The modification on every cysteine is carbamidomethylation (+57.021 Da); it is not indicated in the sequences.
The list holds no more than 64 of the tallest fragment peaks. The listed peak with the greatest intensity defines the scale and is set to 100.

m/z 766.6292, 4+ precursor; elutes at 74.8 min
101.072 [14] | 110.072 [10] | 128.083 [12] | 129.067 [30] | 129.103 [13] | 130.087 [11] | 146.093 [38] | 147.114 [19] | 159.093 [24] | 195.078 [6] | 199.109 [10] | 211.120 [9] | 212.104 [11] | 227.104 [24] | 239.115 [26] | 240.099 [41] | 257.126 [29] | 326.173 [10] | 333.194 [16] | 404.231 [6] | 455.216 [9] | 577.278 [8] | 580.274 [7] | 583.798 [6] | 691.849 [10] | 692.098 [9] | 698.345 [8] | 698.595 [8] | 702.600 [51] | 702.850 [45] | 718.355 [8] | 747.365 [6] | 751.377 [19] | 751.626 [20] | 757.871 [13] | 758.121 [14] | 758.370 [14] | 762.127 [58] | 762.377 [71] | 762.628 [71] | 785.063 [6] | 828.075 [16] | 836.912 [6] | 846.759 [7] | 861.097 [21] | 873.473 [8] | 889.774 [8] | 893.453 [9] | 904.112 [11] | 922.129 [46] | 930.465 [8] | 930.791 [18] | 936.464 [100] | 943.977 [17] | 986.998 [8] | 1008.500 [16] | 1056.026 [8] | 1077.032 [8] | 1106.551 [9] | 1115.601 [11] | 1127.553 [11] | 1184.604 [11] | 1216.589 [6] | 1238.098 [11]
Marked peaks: 147.114 -> y1 +K, 333.194 -> y2 +W, 404.231 -> y3 +A, 836.912 -> y14++, 893.453 -> y15++ +L, 943.977 -> y16++ +T, 1008.500 -> y17++ +E, 1077.032 -> y18++ +H, 718.355 -> y18+++, 1127.553 -> y19++ +T, 785.063 -> y20+++ +V, 828.075 -> y21+++ +E, 861.097 -> y22+++ +V, 904.112 -> y23+++ +E, 936.464 -> y24+++ +P, 702.600 -> y24++++, 257.126 -> b2 +QQ, 129.103 -> y1-H2O, 130.087 -> y1-NH3, 239.115 -> b2-H2O, 240.099 -> b2-NH3, 580.274 -> b10-H2O++, 751.377 -> b13-H2O++, 101.072 -> a1, 762.127 -> prec-H2O++++, 762.377 -> prec-NH3++++, 199.109 -> int PE-CO, 227.104 -> int PE, 326.173 -> int PEV, 455.216 -> int PEVE, 110.072 -> H immonium, 159.093 -> W immonium, 702.850 -> y24++++ M+1, 762.628 -> prec-NH3++++ M+1
Proposed peptide: QQPEVEVTHETLQRN[Deamidated]RPDSGVEEAWK, probability 60%; QQPEVEVTHETLQ[Deamidated]RNRPDSGVEEAWK, probability 40%
Too few site-determining ions to place the modification firmly.
Protein: Periplakin (PPL, O60437)
Taxon: Homo sapiens
Neutral mass: 3062.488 Da

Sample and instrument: This one is from Homo sapiens. Recorded for this sample: material: saliva; clinical group: healthy. The protease used was trypsin. Spectra were acquired by HCD fragmentation.